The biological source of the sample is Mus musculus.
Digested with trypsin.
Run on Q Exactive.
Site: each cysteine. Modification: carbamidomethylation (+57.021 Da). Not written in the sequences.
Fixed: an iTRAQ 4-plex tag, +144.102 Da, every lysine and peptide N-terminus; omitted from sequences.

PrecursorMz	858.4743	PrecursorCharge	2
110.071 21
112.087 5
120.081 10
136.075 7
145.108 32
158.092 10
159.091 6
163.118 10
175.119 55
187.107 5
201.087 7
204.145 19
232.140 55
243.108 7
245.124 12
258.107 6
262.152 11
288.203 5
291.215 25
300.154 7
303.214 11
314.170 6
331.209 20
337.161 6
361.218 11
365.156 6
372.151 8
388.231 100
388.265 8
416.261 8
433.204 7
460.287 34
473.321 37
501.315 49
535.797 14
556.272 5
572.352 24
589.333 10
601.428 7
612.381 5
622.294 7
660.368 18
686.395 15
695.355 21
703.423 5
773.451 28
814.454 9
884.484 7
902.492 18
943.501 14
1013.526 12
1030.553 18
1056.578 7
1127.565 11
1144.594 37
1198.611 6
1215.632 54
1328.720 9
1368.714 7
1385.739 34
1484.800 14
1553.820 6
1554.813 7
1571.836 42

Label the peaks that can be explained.
175.119 y1, 262.152 y2, 361.218 y3, 460.287 y4, 589.333 y5, 660.368 y6, 773.451 y7, 902.492 y8, 1030.553 y9, 1144.594 y10, 1215.632 y11, 1328.720 y12, 1385.739 y13, 1484.800 y14, 232.140 b1, 331.209 b2, 388.231 b3, 501.315 b4, 572.352 b5, 686.395 b6, 814.454 b7, 943.501 b8, 1056.578 b9, 158.092 y1-NH3, 245.124 y2-NH3, 884.484 y8-H2O, 1013.526 y9-NH3, 1127.565 y10-NH3, 1198.611 y11-NH3, 1368.714 y13-NH3, 204.145 a1, 303.214 a2, 473.321 a4, 187.107 internal VS, 201.087 internal AE, 243.108 internal NQ, 258.107 internal QE, 300.154 internal AEV, 314.170 internal ELA, 372.151 internal NQE, 112.087 imm. R-NH3, 145.108 whole tag

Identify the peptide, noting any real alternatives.
SVGLANQELAEVVSR, probability 99%

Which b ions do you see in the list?
b1, b2, b3, b4, b5, b6, b7, b8 and b9.

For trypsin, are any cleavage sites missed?
None present.

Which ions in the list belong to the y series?
y1, y2, y3, y4, y5, y6, y7, y8, y9, y10, y11, y12, y13 and y14.